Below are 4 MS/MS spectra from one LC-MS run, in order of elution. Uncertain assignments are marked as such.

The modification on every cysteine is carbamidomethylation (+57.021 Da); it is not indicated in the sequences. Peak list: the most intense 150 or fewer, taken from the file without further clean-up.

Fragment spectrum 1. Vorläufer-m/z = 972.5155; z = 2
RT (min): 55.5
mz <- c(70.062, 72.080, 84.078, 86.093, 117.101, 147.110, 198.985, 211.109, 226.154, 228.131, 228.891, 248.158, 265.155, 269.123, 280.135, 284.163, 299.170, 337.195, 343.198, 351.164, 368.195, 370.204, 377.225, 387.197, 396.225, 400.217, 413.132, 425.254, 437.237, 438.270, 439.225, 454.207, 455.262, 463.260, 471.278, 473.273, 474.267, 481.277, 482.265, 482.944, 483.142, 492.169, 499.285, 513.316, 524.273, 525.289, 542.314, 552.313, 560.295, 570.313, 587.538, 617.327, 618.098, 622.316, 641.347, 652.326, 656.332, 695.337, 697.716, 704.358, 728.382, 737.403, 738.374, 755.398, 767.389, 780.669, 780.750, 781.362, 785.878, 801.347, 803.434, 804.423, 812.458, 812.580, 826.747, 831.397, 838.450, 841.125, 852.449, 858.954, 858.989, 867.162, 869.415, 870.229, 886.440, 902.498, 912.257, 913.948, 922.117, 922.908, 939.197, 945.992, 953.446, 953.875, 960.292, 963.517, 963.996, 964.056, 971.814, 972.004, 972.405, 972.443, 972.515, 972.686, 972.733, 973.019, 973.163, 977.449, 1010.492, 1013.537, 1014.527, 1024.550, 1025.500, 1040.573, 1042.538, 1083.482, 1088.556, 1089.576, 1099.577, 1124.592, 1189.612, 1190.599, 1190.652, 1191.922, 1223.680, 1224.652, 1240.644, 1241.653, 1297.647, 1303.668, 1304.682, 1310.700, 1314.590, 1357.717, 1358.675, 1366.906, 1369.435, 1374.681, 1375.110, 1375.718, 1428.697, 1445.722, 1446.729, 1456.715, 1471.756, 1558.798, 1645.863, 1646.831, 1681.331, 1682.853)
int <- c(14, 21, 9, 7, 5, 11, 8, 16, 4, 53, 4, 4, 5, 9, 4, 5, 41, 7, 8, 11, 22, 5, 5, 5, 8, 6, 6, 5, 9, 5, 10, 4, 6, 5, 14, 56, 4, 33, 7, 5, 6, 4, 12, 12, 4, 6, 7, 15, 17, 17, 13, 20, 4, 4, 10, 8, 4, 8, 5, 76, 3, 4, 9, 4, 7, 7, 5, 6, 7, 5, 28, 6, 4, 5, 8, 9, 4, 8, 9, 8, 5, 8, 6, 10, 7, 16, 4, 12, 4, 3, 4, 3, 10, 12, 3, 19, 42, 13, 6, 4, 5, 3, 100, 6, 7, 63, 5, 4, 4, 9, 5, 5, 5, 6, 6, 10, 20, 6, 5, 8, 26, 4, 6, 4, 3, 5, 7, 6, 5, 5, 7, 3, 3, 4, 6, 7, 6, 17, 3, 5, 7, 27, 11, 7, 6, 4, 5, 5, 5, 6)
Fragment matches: nothing assigned
Call: no confident match

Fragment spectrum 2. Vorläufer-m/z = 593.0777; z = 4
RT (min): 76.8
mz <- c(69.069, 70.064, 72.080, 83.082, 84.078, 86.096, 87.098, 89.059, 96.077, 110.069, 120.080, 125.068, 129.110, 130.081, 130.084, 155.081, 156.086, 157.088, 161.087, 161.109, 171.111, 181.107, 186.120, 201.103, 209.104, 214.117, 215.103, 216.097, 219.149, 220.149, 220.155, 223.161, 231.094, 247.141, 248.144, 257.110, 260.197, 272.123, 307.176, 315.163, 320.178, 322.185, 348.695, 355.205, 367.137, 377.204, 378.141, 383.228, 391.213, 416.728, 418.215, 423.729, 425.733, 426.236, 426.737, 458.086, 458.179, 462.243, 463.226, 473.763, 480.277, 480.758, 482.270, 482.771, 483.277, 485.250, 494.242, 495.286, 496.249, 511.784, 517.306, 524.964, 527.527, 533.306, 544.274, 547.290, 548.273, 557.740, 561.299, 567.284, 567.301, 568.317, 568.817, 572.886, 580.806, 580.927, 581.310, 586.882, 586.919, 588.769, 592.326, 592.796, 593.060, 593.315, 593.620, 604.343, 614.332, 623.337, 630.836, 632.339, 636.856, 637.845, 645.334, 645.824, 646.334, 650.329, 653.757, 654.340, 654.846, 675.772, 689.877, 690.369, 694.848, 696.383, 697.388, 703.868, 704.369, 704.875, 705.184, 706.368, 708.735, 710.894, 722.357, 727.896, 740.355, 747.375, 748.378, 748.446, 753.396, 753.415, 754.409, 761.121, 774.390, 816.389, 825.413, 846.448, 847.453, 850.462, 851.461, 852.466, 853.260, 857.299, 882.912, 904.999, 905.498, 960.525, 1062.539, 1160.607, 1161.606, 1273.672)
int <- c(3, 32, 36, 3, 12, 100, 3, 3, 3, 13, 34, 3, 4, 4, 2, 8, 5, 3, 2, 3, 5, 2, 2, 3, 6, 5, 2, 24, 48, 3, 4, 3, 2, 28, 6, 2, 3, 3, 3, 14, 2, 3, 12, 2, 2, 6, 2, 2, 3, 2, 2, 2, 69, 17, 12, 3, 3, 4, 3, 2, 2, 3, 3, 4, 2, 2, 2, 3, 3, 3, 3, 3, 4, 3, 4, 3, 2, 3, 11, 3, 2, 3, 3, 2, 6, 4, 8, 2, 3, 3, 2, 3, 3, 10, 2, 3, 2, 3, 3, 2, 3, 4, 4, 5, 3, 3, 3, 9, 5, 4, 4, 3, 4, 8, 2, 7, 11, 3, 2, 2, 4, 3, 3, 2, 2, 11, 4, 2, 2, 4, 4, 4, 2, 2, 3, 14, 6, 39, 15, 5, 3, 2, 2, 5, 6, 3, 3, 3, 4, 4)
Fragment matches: nothing assigned
Call: unassigned

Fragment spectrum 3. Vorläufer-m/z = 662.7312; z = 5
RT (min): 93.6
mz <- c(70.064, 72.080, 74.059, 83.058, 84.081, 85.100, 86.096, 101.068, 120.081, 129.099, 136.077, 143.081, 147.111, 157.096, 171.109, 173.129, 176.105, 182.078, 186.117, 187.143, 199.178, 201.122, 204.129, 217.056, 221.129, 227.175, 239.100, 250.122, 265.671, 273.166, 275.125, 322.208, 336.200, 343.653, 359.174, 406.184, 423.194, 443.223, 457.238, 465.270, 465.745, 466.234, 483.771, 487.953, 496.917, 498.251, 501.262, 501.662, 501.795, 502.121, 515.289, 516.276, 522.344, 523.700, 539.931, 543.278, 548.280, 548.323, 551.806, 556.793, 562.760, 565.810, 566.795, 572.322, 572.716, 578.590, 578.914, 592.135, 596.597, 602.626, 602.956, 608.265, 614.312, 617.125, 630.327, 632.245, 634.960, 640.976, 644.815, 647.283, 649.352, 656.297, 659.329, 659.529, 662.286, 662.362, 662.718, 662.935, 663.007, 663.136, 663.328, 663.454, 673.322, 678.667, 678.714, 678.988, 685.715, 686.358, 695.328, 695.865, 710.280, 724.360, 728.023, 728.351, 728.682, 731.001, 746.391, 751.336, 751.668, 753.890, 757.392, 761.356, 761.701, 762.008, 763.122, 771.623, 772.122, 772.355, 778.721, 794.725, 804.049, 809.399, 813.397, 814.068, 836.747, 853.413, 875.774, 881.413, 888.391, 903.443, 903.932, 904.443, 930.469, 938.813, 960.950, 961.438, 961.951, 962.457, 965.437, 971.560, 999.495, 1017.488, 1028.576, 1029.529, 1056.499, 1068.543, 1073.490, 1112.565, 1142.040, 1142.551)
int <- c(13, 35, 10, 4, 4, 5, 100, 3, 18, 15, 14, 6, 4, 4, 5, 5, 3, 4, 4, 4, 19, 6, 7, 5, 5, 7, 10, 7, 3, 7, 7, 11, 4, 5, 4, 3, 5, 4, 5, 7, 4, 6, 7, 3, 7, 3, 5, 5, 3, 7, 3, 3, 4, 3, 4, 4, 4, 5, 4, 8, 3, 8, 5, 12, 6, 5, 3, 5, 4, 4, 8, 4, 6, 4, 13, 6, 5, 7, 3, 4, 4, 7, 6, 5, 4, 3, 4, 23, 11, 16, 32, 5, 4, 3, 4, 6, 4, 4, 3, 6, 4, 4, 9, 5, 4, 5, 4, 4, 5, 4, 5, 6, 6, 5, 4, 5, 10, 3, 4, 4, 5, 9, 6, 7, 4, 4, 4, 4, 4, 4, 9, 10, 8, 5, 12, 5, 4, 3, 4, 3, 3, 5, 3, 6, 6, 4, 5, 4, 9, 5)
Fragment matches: nothing assigned
Call: no peptide assigned

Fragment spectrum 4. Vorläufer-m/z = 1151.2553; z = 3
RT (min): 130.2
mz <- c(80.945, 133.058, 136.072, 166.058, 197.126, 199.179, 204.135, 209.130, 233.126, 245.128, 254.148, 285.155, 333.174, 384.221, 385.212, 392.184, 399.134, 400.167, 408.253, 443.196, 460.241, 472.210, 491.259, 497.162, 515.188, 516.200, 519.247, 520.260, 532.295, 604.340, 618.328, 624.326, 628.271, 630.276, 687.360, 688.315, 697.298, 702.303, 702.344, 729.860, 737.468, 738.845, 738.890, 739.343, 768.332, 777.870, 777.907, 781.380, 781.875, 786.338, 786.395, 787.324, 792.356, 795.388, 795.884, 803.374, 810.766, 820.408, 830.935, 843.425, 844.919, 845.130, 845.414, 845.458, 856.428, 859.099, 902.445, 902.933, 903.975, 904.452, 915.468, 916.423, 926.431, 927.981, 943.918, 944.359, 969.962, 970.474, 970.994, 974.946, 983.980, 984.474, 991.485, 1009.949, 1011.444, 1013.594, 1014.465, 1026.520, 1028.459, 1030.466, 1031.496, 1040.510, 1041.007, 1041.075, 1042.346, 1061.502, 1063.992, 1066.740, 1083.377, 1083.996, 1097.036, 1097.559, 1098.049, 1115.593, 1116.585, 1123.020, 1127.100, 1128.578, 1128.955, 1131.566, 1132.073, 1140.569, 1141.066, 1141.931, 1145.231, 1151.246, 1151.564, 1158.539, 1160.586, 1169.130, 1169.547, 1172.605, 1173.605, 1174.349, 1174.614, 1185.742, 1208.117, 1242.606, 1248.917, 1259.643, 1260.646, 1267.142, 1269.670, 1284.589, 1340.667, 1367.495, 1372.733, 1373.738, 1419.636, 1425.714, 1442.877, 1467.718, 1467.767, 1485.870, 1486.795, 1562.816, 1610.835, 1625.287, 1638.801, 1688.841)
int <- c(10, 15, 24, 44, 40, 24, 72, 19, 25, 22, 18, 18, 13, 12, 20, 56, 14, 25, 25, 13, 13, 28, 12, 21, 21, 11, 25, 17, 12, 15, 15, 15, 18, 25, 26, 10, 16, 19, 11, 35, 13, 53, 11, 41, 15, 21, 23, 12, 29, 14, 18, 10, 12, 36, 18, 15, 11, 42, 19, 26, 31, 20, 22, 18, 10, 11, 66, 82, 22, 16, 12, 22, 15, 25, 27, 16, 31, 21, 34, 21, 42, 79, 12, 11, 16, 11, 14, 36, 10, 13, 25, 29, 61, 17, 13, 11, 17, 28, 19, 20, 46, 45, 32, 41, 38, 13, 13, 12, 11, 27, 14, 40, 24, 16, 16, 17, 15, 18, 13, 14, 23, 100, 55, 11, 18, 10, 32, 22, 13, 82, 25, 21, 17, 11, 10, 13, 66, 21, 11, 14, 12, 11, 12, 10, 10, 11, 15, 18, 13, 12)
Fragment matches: {"166.058": "b1", "204.135": "y2", "245.128": "int. PF", "254.148": "int. GPV", "285.155": "int. NGL", "333.174": "y3", "384.221": "int. SAKP", "400.167": "b3", "460.241": "y8++", "515.188": "b4", "519.247": "y4", "618.328": "y5", "628.271": "b5", "697.298": "b6-H2O", "738.845": "b13++", "739.343": "b13++ isotope", "768.332": "b7-H2O", "786.338": "b7", "786.395": "b14-H2O++", "795.388": "b14++", "795.884": "b14++ isotope", "803.374": "y7-NH3", "820.408": "y7", "844.919": "b15++", "845.414": "b15++ isotope", "902.445": "b16++", "974.946": "b17-H2O++", "983.980": "b17++", "984.474": "b17++ isotope", "1031.496": "b18-H2O++", "1040.510": "b18++", "1041.007": "b18++ isotope", "1097.036": "b19++", "1097.559": "y10-H2O", "1115.593": "y10", "1131.566": "b20-H2O++", "1132.073": "b20-H2O++ isotope", "1140.569": "b20++", "1141.066": "b20++ isotope", "1145.231": "p-H2O+++", "1151.246": "p+++", "1158.539": "b10", "1160.586": "b21-NH3++", "1172.605": "y11", "1173.605": "y11 isotope", "1174.614": "y11 2nd isotope", "1242.606": "y12-NH3", "1259.643": "y12", "1260.646": "y12 isotope", "1267.142": "b23++", "1269.670": "y23++", "1372.733": "y13", "1373.738": "y13 isotope", "1688.841": "b15"}
Call: [Formyl]-HYADLSAKPFFNGLVDYIISGPVVAMVWEGK
Match confidence: 65%
Runners-up: anything else - 35%

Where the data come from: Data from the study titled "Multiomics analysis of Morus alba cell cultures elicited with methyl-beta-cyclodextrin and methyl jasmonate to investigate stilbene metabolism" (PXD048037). The sample under study is from Morus alba. Sample details: material: suspension culture cells; extract: total protein, phenol extraction, tryptic digest; time: 24 h. Protease: trypsin. The instrument was 6550 iFunnel Q-TOF LC/MS, and the fragmentation method was CID.